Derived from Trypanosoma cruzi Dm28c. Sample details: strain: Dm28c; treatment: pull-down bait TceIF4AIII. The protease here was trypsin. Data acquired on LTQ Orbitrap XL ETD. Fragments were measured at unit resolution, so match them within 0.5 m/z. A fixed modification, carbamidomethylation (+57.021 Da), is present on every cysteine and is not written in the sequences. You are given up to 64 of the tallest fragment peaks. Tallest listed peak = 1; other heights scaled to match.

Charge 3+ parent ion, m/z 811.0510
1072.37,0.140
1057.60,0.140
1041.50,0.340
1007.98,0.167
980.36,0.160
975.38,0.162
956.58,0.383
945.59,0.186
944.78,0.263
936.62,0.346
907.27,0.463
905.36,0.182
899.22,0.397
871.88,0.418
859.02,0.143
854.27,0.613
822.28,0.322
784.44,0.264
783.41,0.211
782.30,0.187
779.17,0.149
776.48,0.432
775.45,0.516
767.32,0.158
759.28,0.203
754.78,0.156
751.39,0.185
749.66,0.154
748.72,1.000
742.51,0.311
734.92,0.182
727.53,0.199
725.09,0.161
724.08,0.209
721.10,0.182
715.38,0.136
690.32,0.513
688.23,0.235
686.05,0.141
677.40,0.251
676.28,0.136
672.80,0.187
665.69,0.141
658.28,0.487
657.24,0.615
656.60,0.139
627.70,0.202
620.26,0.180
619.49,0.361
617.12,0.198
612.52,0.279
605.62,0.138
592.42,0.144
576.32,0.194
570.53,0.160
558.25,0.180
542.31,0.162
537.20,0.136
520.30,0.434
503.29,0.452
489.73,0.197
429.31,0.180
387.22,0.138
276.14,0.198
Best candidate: (+27.99)-RDEITVDSIM(+15.99)QYFVAVDEEK, probability 80%
Precursor neutral mass: 2430.131 Da
Ions assigned: y2 276.14; y4 520.30; y5 619.49; y6 690.32; y8 936.62; y11^2+ 688.23; b3 429.31; b4 542.31; b6 742.51; b9 1057.60; b12^2+ 748.72; b13^2+ 822.28; b14^2+ 871.88; b15^2+ 907.27; b16^2+ 956.58